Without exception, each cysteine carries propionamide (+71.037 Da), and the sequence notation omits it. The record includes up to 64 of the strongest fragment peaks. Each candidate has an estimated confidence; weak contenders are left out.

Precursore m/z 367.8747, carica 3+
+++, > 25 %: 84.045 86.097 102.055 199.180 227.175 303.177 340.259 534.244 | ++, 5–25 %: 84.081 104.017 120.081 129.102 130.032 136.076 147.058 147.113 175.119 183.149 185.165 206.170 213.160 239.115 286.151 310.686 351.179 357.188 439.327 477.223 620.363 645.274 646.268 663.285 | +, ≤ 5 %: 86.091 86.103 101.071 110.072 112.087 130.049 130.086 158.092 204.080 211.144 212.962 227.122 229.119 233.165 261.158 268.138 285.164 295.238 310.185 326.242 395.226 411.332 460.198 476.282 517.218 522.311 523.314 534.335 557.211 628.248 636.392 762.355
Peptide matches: {"LIIVEGCQR": 0.99}
Mods: only the fixed ones
Elemental formula: C47H84N14O14S
Theoretical neutral mass: 1100.6012 Da
Error: +1.0 ppm
Matched intensity: 73%
Precursor neutral mass: 1100.602 Da
Matched peaks:
immonium E-H2O: 84.045
immonium L/I: 86.097
immonium Q: 101.071
immonium E: 102.055
immonium R-NH3: 112.087
y1-NH3: 158.092
y1: 175.119
int. IV-CO: 185.165
a2: 199.180
int. IV: 213.160
b2: 227.175
int. VE: 229.119
y3++: 239.115
y2-H2O: 285.164
y2-NH3: 286.151
y2: 303.177
int. IIV: 326.242
b3: 340.259
a4: 411.332
b4: 439.327
y3-NH3: 460.198
y3: 477.223
y4-NH3: 517.218
y4: 534.244
y5-H2O: 645.274
y5: 663.285
y6: 762.355

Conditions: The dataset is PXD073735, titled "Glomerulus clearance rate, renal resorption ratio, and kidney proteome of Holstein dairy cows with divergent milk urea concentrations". Species: Bos taurus. Recorded for this sample: strain: German Holstein; material: kidney cortex and medulla; medium: total mixed ration, 15% crude protein. The peptides come from proteins digested with trypsin. Measurements were performed with Q Exactive HF as the instrument.